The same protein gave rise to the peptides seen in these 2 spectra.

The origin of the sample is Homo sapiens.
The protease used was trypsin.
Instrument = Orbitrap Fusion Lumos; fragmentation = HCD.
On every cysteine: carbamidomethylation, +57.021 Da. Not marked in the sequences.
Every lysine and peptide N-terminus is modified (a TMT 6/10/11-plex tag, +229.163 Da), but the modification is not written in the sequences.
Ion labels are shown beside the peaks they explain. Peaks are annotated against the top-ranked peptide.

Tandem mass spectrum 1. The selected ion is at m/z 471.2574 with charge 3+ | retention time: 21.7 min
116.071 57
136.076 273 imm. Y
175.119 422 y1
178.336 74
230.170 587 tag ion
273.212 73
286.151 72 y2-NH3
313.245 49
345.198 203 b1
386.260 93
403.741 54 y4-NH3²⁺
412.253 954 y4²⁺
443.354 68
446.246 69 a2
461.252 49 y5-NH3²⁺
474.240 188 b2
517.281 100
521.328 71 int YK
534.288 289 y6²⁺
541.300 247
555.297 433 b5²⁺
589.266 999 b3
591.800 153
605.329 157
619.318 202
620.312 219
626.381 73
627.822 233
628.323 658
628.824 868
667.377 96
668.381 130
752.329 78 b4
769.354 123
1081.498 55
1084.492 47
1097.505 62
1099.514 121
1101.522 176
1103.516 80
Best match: DEDYKQR (0.99)

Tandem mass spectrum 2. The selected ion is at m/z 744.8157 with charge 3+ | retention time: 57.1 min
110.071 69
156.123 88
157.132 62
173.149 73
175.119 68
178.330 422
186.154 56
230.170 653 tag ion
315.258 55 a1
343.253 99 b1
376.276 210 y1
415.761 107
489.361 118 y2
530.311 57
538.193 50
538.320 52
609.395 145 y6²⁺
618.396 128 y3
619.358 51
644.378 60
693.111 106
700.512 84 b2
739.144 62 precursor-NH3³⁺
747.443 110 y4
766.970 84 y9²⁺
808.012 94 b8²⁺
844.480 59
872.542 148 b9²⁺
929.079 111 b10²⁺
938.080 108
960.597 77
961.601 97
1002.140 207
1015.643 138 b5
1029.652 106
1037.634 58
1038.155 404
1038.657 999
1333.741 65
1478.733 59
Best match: LKVSELKEELK (0.99)

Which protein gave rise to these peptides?
Heterogeneous nuclear ribonucleoprotein U (HNRNPU, Q00839).

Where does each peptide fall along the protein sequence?
LKVSELKEELK (11-21), DEDYKQR (610-616).

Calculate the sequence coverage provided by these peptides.
18 of its 825 residues (2%).